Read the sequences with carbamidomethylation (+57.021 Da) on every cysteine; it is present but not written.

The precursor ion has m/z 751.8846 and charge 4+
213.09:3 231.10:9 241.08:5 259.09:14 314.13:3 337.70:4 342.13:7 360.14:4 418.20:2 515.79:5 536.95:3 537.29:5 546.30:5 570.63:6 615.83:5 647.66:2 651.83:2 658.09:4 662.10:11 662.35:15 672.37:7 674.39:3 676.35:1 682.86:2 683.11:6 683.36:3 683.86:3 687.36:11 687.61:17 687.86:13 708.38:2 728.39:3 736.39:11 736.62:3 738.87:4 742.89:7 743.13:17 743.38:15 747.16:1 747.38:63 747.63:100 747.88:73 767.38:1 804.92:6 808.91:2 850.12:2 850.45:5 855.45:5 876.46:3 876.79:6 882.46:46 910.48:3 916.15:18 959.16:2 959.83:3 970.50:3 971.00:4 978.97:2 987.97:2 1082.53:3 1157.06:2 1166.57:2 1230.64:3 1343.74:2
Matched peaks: parent-17^4+ at 747.63, parent-17^4+ isotope at 747.88, parent-18^4+ at 747.38, y23^3+ at 882.46, y24^3+ at 916.15, y24^4+ isotope at 687.61, y23^4+ isotope at 662.35, b2 at 259.09, y24^4+ 2nd isotope at 687.86, y23^4+ at 662.10, y24^4+ at 687.36, y12^2+ at 736.39, a2 at 231.10, y11^2+ at 672.37, b3-18 at 342.13, y14^3+ at 570.63, y13^2+ at 804.92, y13^3+ isotope at 537.29, y22^3+ isotope at 850.45, y8^2+ at 515.79, y10^2+ at 615.83, y14^2+ at 855.45, b2-18 at 241.08, y4 at 546.30, y16^2+ isotope at 971.00, y5^2+ at 337.70, b3 at 360.14, y5 at 674.39, y13^3+ at 536.95, y16^2+ at 970.50, y10 at 1230.64, b21-18^2+ at 1157.06, y25^3+ at 959.16, y3 at 418.20, b18-18^2+ at 978.97, b11 at 1166.57, y11 at 1343.74, y22^3+ at 850.12, b18^2+ at 987.97, b14^2+ at 767.38
Shortlist:
- EETPGQRPAVTETHQLAELNEKKNER [0.99]
Modified residues: none; Theoretical neutral mass: 3003.5010 Da; Matched intensity: 83%; Cleavages seen: 15 of 25; Species: Homo sapiens; Neutral mass: 3003.509 Da

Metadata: Source organism: Homo sapiens. Conditions of this sample: strain: HEK293T; material: cells. Protein digestion was performed with trypsin. MS2 fragmentation method: HCD.